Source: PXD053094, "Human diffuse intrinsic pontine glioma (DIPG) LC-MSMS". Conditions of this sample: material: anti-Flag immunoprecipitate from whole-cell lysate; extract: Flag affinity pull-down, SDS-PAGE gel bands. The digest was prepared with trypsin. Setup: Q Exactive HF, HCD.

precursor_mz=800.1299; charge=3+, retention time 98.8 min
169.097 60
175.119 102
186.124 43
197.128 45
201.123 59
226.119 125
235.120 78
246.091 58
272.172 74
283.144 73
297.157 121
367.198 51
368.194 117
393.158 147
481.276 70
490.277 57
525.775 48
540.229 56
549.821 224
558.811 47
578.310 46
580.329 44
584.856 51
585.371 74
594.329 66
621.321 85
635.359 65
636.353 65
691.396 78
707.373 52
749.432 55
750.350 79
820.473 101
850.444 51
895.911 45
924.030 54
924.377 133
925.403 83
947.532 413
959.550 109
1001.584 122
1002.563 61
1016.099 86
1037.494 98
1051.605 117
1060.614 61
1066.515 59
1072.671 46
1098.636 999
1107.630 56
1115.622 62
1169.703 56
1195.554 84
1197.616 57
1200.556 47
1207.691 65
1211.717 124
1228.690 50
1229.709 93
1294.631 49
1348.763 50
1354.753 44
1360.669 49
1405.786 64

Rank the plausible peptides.
APQALASILQGHLPPSALLTMLR
Probability: 99%

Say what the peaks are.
[(169.097, "b2"), (175.119, "y1"), (201.123, "int. SI"), (226.119, "int. PQ"), (297.157, "b3"), (368.194, "b4"), (481.276, "b5"), (549.821, "y10^2"), (594.329, "b12^2"), (924.030, "y17^2"), (959.550, "y18^2"), (1001.584, "y9"), (1016.099, "y19^2"), (1051.605, "y20^2"), (1098.636, "y10"), (1115.622, "y21^2"), (1211.717, "y11"), (1348.763, "y12"), (1405.786, "y13")]

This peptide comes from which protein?
BLOC-2 complex member HPS6 (HPS6, Q86YV9), residues 434 to 456.

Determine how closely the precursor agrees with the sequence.
theoretical_mz=800.1262; error=+4.7 ppm.